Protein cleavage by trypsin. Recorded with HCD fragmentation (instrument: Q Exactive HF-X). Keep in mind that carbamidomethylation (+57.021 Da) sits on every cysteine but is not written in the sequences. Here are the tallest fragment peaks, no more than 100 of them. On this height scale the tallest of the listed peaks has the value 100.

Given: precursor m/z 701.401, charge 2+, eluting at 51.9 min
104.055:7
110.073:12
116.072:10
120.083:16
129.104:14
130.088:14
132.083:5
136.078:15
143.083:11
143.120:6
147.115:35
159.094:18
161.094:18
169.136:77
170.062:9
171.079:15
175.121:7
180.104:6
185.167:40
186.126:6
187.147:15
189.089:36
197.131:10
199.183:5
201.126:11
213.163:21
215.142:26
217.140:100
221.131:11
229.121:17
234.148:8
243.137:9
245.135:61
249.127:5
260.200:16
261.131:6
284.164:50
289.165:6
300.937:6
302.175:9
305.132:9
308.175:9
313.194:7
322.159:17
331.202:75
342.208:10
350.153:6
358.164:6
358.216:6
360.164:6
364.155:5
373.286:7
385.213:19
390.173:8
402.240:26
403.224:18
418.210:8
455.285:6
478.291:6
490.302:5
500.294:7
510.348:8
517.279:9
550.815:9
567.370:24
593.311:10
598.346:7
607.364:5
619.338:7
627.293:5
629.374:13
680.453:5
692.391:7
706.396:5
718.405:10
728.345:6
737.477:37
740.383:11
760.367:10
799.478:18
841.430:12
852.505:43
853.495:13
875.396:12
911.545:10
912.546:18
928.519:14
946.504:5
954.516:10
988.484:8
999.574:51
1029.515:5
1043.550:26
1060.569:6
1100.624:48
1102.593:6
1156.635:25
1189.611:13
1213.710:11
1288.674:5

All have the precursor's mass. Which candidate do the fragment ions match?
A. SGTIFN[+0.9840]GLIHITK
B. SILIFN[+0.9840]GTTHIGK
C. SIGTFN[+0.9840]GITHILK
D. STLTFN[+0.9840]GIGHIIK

D, that is, STLTFN[+0.9840]GIGHIIK.

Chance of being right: 99%
Ion assignments: Imm-H (110.073) | Imm-F (120.083) | y1-H2O (129.104) | y1-NH3 (130.088) | y1 (147.115) | a2 (161.094) | b2-H2O (171.079) | b2 (189.089) | y2 (260.200) | b3-H2O (284.164) | b3 (302.175) | internal IGH (308.175) | internal TFN[+0.9840] (364.155) | y3 (373.286) | b4-H2O (385.213) | b4 (403.224) | y9^2+ (500.294) | y4 (510.348) | y10^2+ (550.815) | y5 (567.370) | y11^2+ (607.364) | b12-H2O^2+ (619.338) | y6 (680.453) | p-H2O^2+ (692.391) | y7 (737.477) | y8 (852.505) | y9 (999.574) | b10 (1029.515) | y10 (1100.624) | y11 (1213.710)